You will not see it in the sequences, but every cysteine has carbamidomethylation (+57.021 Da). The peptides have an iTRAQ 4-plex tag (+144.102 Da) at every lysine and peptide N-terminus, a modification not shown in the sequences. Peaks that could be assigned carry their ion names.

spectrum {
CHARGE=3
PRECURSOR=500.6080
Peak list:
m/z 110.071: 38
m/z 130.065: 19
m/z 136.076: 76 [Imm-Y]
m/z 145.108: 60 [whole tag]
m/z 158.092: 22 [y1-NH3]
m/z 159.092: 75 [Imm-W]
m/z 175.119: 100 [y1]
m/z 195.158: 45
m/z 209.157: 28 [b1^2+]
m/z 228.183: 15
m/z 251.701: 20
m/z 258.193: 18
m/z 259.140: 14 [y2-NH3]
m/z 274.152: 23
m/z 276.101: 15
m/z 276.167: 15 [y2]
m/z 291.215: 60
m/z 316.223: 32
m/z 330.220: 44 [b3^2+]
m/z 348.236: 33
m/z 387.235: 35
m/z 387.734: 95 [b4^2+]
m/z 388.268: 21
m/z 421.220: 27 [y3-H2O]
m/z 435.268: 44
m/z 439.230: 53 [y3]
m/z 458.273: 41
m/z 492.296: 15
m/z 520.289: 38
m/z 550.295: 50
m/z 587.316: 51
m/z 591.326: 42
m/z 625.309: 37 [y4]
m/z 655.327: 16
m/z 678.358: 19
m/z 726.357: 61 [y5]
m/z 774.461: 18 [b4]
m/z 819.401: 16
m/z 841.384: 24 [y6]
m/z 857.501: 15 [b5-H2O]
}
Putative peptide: KLEDTWYTR (high, 99%)
Theoretical neutral mass: 1498.8024 Da; Precursor mass error: -0.1 ppm; Explained intensity: 52%; Protein match: Anoctamin-10 (Ano10, Q8BH79); Position in protein: 181-189; Residues whose order the peaks leave open: L2-E3

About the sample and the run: The specimen is from Mus musculus. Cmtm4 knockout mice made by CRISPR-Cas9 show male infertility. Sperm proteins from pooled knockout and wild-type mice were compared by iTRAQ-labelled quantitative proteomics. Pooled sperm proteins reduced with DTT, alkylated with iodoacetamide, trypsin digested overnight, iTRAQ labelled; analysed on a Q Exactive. Sample details: material: sperm; itraq mix: Cmtm4 knockout and wild type. Digestion protease: trypsin. For these measurements the instrument was Q Exactive.